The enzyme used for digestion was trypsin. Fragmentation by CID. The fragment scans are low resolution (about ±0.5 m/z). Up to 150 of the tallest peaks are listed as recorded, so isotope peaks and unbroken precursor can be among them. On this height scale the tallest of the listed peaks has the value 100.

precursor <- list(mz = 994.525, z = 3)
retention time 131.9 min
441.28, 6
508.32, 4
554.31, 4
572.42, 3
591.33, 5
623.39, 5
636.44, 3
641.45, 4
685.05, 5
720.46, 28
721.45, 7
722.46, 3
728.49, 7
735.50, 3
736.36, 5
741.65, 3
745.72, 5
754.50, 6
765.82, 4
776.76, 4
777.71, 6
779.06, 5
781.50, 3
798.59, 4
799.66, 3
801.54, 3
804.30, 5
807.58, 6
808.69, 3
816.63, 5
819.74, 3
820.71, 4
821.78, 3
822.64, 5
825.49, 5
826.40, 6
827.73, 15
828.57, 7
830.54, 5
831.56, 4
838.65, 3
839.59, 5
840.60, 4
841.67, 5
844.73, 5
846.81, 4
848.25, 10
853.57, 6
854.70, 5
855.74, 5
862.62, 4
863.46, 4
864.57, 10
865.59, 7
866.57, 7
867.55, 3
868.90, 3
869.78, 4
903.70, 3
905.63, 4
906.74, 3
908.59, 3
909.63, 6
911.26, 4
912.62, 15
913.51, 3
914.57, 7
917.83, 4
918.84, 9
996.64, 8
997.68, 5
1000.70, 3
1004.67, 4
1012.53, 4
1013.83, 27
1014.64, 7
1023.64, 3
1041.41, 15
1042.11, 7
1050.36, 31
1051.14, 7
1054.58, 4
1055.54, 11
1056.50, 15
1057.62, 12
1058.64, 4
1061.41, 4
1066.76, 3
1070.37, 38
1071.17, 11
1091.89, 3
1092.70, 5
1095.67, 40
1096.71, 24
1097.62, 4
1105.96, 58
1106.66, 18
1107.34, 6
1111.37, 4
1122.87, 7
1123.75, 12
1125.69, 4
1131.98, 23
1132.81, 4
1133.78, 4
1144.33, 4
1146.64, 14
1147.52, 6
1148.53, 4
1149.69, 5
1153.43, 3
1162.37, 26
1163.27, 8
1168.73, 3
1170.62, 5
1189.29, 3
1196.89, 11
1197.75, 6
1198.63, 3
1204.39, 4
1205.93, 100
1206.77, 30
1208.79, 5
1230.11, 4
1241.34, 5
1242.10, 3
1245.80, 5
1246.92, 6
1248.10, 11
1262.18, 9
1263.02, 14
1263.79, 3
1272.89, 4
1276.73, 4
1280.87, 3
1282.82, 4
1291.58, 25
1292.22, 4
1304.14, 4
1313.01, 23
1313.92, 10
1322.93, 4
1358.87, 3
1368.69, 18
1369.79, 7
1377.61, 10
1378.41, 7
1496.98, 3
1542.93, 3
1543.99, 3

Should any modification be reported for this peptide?
No.

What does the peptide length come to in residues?
The peptide is 29 residues long.

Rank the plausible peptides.
DLETISLALTAAETGHIVFGTLHTNSAAK, secure, 99%

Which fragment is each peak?
* 1205.93 = y24++
* 1105.96 = y22++
* 1070.37 = y21++
* 1013.83 = y20++
* 1162.37 = y23++
* 1313.01 = y26++
* 1368.69 = y27-NH3++ or y27-H2O++
* 827.73 = y16++
* 1146.64 = y11+
* 1377.61 = y27++
* 1262.18 = y25++
* 1147.52 = y11+ isotope
* 591.33 = y6+
* 572.42 = b5+

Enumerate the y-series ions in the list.
y6, y11, y16, y20, y21, y22, y23, y24, y25, y26 and y27.